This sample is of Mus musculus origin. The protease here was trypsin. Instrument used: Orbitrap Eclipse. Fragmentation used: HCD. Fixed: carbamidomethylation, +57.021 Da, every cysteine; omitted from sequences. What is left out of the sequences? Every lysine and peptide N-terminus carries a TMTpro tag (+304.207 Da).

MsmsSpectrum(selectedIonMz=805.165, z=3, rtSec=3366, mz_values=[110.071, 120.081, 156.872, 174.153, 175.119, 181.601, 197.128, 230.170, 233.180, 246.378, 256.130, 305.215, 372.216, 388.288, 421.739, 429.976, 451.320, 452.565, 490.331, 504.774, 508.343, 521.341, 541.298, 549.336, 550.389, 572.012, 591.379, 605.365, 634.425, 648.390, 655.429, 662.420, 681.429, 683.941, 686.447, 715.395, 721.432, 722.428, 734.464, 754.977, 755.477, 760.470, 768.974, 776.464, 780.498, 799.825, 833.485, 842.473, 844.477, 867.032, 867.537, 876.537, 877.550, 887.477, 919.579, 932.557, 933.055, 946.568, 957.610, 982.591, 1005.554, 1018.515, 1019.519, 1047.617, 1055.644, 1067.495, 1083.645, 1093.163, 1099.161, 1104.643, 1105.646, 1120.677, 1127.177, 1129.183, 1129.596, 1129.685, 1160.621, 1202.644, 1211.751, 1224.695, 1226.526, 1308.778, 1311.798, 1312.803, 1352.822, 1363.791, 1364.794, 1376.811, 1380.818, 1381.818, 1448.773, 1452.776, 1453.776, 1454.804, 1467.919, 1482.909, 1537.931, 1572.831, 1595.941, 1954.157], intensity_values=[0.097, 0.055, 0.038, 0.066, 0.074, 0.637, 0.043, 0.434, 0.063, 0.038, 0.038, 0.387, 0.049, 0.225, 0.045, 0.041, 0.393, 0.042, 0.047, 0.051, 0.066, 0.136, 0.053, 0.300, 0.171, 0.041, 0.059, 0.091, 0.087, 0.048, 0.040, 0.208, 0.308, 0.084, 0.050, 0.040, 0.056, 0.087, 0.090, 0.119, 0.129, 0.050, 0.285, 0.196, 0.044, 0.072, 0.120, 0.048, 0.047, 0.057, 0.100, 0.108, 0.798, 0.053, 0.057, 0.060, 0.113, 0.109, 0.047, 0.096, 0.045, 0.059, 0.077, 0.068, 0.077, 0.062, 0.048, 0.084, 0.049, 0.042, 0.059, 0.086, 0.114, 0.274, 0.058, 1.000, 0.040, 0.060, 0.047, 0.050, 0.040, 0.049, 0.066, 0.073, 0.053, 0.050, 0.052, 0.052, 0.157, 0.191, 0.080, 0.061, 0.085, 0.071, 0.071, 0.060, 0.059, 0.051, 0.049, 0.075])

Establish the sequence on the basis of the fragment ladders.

The precursor's neutral mass is 2412.473 Da, given m/z 805.165 and charge 3+.

The y series is read from the C-terminus and starts from water plus a proton (19.018):
y1 451.320: +432.302 = K(+304.21)
y2 550.389: +99.069 = V
y3 681.429: +131.040 = M
y4 780.498: +99.069 = V
y5 877.550: +97.052 = P
y? 1467.919: +590.369 = residues not identified by this step
From the last y ion to the whole peptide (MH+): 945.56 = residues not identified by this step

The b ions, taken from the N-terminus, build up from a proton (1.007):
b2 549.336: +548.329 = a gap consistent with F + P, or L/I + M, after taking off the terminal +304.21
b3 662.420: +113.084 = L/I
b4 776.464: +114.044 = N
b5 833.485: +57.021 = G
b6 946.568: +113.083 = L/I
b7 1047.617: +101.049 = T
b8 1104.643: +57.026 = G

From b 1104.643, y 877.550 and the neutral mass: 432.29 = K(+304.21)

These singly charged ions give only part of the sequence: [548.329]LNGLTGKPVMVK. Mass does not tell L from I, so L stands for either.

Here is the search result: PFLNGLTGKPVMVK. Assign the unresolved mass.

[TMTpro]-PF weighs 548.328, for the gap of 548.329.
The peptide's calculated mass is 2412.475 Da.

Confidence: high
Interpreted peaks:
* 877.550 = y5
* 451.320 = y1
* 305.215 = whole tag
* 681.429 = y3
* 549.336 = b2
* 768.974 = b9^2+
* 662.420 = b3
* 776.464 = b4
* 550.389 = y2
* 521.341 = a2
* 833.485 = b5
* 933.055 = b12^2+ iso1
* 946.568 = b6
* 876.537 = y11^2+
* 867.537 = y11-H2O^2+
* 734.464 = y8^2+
* 634.425 = a3
* 683.941 = y7^2+
* 1467.919 = y8
* 1047.617 = b7
* 932.557 = b12^2+
* 591.379 = internal TGK
* 867.032 = b11^2+
* 120.081 = F immonium
* 760.470 = internal KPVM
* 780.498 = y4
* 1104.643 = b8
* 655.429 = y6^2+